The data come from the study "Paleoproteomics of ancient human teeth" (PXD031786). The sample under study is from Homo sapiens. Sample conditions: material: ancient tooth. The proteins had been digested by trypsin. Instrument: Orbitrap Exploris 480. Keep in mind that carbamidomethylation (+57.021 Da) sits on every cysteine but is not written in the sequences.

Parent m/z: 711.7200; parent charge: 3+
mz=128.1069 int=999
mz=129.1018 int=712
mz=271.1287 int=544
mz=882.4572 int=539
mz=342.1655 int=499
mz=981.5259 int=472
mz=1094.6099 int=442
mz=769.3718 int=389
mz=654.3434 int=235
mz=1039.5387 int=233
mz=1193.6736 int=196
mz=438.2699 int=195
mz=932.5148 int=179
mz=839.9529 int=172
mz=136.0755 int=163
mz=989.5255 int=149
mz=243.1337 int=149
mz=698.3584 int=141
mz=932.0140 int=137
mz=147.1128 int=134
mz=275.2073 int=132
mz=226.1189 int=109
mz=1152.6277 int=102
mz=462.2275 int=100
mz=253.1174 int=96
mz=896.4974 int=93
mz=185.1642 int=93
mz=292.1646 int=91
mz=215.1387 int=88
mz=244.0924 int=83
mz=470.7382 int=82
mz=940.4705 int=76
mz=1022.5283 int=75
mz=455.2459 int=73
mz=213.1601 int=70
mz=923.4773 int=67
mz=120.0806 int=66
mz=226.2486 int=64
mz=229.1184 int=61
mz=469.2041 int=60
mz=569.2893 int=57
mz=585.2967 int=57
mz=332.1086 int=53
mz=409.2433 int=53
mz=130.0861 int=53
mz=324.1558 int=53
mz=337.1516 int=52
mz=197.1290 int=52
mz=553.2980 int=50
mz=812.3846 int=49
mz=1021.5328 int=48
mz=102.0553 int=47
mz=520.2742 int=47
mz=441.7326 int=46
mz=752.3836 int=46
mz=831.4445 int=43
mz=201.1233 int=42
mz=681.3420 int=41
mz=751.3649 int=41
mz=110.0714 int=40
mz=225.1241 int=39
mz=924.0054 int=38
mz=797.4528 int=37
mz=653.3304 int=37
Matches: {"[Acetyl]-IDALNENKVLVLDTDYKK": "likely"}
Annotated peaks:
mz=128.1069 int=999 = a1
mz=129.1018 int=712 = y1-H2O
mz=271.1287 int=544 = b2
mz=882.4572 int=539 = y7
mz=342.1655 int=499 = b3
mz=981.5259 int=472 = y8
mz=1094.6099 int=442 = y9
mz=769.3718 int=389 = y6
mz=654.3434 int=235 = y5
mz=1039.5387 int=233 = b9
mz=1193.6736 int=196 = y10
mz=438.2699 int=195 = y3
mz=932.5148 int=179 = y16^2+ isotope
mz=839.9529 int=172 = y14^2+
mz=136.0755 int=163 = imm. Y
mz=989.5255 int=149 = y17^2+
mz=243.1337 int=149 = a2
mz=698.3584 int=141 = unassigned
mz=932.0140 int=137 = y16^2+
mz=147.1128 int=134 = y1
mz=275.2073 int=132 = y2
mz=226.1189 int=109 = unassigned
mz=1152.6277 int=102 = b10
mz=462.2275 int=100 = b8-NH3^2+
mz=253.1174 int=96 = b2-H2O
mz=896.4974 int=93 = y15^2+
mz=185.1642 int=93 = int(VL-CO)
mz=292.1646 int=91 = int(YK)
mz=215.1387 int=88 = unassigned
mz=244.0924 int=83 = int(NE)
mz=470.7382 int=82 = b8^2+
mz=940.4705 int=76 = b8
mz=1022.5283 int=75 = unassigned
mz=455.2459 int=73 = b4
mz=213.1601 int=70 = int(VL)
mz=923.4773 int=67 = unassigned
mz=120.0806 int=66 = unassigned
mz=226.2486 int=64 = unassigned
mz=229.1184 int=61 = int(LD)
mz=469.2041 int=60 = unassigned
mz=569.2893 int=57 = b5
mz=585.2967 int=57 = unassigned
mz=332.1086 int=53 = int(DTD)
mz=409.2433 int=53 = unassigned
mz=130.0861 int=53 = y1-NH3
mz=324.1558 int=53 = b3-H2O
mz=337.1516 int=52 = unassigned
mz=197.1290 int=52 = unassigned
mz=553.2980 int=50 = y4
mz=812.3846 int=49 = b7
mz=1021.5328 int=48 = b9-H2O
mz=102.0553 int=47 = imm. E
mz=520.2742 int=47 = b9^2+
mz=441.7326 int=46 = y7^2+
mz=752.3836 int=46 = unassigned
mz=831.4445 int=43 = y14-NH3^2+
mz=201.1233 int=42 = int(LD-CO)
mz=681.3420 int=41 = unassigned
mz=751.3649 int=41 = y6-H2O
mz=110.0714 int=40 = unassigned
mz=225.1241 int=39 = unassigned
mz=924.0054 int=38 = unassigned
mz=797.4528 int=37 = unassigned
mz=653.3304 int=37 = unassigned